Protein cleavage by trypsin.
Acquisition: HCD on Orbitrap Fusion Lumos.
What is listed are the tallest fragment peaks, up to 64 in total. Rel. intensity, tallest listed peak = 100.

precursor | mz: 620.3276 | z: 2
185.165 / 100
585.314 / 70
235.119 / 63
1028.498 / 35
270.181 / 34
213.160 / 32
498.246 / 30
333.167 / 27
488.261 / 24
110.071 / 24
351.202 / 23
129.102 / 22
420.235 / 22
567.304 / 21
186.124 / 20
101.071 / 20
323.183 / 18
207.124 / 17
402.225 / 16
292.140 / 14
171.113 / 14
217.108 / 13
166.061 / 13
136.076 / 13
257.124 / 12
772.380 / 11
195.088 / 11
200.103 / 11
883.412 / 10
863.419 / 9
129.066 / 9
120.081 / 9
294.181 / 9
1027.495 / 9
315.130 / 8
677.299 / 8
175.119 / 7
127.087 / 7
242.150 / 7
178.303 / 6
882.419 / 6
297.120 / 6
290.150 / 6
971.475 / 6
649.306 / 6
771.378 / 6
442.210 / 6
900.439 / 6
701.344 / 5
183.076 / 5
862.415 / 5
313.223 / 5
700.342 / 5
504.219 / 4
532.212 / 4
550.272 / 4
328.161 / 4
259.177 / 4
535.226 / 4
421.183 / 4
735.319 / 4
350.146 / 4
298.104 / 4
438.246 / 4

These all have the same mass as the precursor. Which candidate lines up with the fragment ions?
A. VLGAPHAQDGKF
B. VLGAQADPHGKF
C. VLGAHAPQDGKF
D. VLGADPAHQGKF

Candidate B. Matched b and y ions by option: 6 for A, 9 for B, 5 for C and 5 for D.

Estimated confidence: 0.99
Explained peaks:
  185.17 a2
  585.31 y5
  270.18 b3
  213.16 b2
  488.26 y4
  110.07 imm. H
  351.20 y3
  420.24 internal-PHGK
  101.07 imm. Q
  323.18 internal-HGK
  292.14 internal-PHG
  257.12 internal-GAQ
  120.08 imm. F
  294.18 y2
  1027.50 y10
  315.13 internal-QAD
  242.15 internal-LGA
  882.42 y8-NH3
  771.38 y7
  700.34 y6
  328.16 internal-GAQA
  421.18 internal-ADPH
  350.15 internal-DPH